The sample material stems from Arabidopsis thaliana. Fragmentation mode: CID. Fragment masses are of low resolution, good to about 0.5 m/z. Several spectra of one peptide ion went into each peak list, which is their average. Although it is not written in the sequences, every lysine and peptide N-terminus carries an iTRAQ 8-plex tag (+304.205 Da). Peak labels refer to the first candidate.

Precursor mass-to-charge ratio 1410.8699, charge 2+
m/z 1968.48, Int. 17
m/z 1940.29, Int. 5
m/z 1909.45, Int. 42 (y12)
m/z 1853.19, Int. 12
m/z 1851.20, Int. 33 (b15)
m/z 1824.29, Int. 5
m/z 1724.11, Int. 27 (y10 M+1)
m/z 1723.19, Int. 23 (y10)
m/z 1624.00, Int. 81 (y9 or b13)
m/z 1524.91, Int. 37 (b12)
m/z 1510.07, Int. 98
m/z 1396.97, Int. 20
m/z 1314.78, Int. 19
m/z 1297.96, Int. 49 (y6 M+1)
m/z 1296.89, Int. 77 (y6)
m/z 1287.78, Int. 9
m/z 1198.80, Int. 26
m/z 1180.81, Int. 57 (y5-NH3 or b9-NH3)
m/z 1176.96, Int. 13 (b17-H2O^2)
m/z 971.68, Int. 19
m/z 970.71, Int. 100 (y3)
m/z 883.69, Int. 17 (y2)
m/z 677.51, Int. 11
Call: VPTPNVSVVDLVVQVSKK
ID confidence: 90%
Other contenders: -
PTMs: only the fixed ones